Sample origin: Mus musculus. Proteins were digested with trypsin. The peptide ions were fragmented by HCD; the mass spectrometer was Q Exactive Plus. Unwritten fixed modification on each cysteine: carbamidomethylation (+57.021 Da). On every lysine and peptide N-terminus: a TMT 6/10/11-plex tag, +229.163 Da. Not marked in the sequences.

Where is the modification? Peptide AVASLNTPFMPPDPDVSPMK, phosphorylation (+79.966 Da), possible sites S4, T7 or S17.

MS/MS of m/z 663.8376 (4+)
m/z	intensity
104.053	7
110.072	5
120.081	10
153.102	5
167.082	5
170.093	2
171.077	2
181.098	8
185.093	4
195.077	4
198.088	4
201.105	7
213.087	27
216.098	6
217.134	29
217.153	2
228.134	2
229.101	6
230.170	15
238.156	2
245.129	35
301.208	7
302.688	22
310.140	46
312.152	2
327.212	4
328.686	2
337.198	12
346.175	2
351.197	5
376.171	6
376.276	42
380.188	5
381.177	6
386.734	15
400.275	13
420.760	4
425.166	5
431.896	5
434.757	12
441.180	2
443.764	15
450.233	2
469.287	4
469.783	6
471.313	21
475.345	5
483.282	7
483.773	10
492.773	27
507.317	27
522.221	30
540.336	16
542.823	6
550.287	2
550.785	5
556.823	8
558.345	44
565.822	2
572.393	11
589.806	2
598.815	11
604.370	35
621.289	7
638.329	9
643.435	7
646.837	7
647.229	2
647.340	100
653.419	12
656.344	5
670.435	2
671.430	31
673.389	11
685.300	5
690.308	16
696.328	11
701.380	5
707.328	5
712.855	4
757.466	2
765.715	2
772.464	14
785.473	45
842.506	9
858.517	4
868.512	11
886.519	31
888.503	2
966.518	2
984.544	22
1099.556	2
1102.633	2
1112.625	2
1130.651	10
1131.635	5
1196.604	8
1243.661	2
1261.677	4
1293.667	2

The site is S17: AVASLNTPFMPPDPDVS[+79.9663]PMK. The ions y10 2+ at 696.328, b7 at 886.519 and b9 at 1130.651 fit S17 and not T7. b4 at 558.345, b5 at 671.430 and b6 at 785.473 can be matched with the modification on S17, but not with it on S4.

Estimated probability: 99%
Peaks accounted for:
y10-H3PO4 2+: 647.34
internal PPD: 310.14
b6: 785.47
b4: 558.35
y1: 376.28
internal PF: 245.13
y3: 604.37
b5: 671.43
b7: 886.52
internal PPDPD: 522.22
internal PF-CO: 217.13
y2: 507.32
y7-H3PO4 2+: 492.77
internal PD: 213.09
y7-H3PO4: 984.54
y3 2+: 302.69
b3: 471.31
b4-H2O: 540.34
whole tag: 230.17
y5-H3PO4 2+: 386.73
y5-H3PO4: 772.46
b2: 400.28
y4-H3PO4 2+: 337.20
b5-H2O: 653.42
y9-H3PO4 2+: 598.82
b7-H2O: 868.51
y10 2+: 696.33
y4-H3PO4: 673.39
F immonium: 120.08
b9: 1130.65
b1: 301.21
internal PPDPDV: 621.29
M immonium: 104.05
a5: 643.44
internal MP-CO: 201.11
internal PFM: 376.17
internal MP: 229.10
internal NT: 216.10
internal PDPD: 425.17
internal PFMPPD: 685.30
y11-H3PO4 2+: 712.86
internal PD-CO: 185.09
internal NT-H2O: 198.09
b10: 1261.68
internal TPF: 346.18
y10-H3PO4: 1293.67
internal MPPD: 441.18
internal LN: 228.13
y8-H3PO4: 1099.56
y8-H3PO4 2+: 550.29
b9-H2O: 1112.63
b10-H2O: 1243.66